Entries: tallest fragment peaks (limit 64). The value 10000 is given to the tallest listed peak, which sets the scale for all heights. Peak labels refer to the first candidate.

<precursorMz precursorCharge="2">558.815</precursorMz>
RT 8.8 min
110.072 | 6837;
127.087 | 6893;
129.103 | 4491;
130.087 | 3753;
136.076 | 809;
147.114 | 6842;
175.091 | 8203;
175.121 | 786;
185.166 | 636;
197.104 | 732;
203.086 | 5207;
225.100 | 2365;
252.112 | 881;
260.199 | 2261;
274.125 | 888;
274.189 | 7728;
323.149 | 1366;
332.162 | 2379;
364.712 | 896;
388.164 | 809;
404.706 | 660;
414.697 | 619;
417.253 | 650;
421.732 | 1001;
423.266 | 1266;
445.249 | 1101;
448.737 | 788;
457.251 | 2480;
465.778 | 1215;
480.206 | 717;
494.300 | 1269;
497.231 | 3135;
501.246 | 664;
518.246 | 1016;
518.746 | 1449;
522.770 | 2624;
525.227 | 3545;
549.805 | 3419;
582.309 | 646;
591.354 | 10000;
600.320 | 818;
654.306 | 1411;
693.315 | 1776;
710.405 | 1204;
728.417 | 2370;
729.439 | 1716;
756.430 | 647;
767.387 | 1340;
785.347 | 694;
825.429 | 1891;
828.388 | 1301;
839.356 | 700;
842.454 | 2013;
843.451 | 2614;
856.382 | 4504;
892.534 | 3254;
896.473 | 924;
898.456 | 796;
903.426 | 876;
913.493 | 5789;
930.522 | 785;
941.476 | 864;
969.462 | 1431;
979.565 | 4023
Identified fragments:
ion	m/z
y1	175.121
y2	274.189
y7	892.534
y8	979.565
b2	225.100
b3	388.164
b4	501.246
b5	600.320
b6	728.417
b6++	364.712
b7	843.451
b5-H2O	582.309
b6-H2O	710.405
b7-H2O	825.429
a2	197.104
parent-H2O++	549.805
immonium H	110.072
immonium Y	136.076
Possible identities: {"HSYLVKDVR": "99%"}
Chemical formula: C50H81N15O14
Explained intensity: 29%
Backbone bonds with an ion: 8 of 8
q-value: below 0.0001
Organism: Acididesulfobacillus acetoxydans
Observed mass: 1115.615 Da
Order not shown by the fragments: none
Looks chimeric with: AMANHPAYLK, 2+, precursor 558.29. Ions: y1 147.114, b2 203.086, y2 260.199, b3 274.125, y3 423.266, y4 494.300, b5 525.227, y5 591.354, b8 856.382, y8 913.493

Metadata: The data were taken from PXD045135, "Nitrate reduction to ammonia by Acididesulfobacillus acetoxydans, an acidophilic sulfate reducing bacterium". Sample: Acididesulfobacillus acetoxydans. Sample details: strain: DSM 29876; material: cells; medium: anoxic basal medium with glycerol and yeast extract; time: mid-exponential phase; treatment: sulfate as electron acceptor (20 mM sulfate). The enzyme used for digestion was trypsin. Fragmentation was carried out by HCD, with Orbitrap Exploris 480 as the instrument.